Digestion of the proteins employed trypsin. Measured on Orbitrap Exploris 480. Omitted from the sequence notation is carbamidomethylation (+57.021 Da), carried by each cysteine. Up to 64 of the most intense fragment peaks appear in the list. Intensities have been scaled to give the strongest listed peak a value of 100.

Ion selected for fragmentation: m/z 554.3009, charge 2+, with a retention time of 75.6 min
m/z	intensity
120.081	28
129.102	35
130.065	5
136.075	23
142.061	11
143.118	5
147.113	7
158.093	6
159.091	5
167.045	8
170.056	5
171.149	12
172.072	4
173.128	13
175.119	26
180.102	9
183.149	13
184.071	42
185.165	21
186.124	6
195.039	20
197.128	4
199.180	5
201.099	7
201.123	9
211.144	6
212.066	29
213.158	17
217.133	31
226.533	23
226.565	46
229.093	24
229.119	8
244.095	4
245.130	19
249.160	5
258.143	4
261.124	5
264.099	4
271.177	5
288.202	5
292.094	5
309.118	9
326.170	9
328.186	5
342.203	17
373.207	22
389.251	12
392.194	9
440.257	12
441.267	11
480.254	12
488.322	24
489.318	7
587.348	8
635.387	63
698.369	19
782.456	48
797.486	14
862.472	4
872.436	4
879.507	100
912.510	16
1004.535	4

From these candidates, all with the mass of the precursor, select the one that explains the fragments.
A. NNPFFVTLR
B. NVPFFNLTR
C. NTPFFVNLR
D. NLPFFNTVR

Option A: NNPFFVTLR. A count of matched b and y ions gives 9 for A, 2 for B, 2 for C and 1 for D.

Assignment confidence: near certain
Assignments:
120.081  F immonium
158.093  y1-NH3
173.128  VT-CO internal
175.119  y1
201.099  a2
201.123  VT internal
212.066  b2-NH3
217.133  PF-CO internal
229.093  b2
245.130  PF internal
271.177  y2-NH3
288.202  y2
309.118  b3-NH3
389.251  y3
392.194  PFF internal
440.257  y7++
488.322  y4
635.387  y5
782.456  y6
862.472  y7-NH3
879.507  y7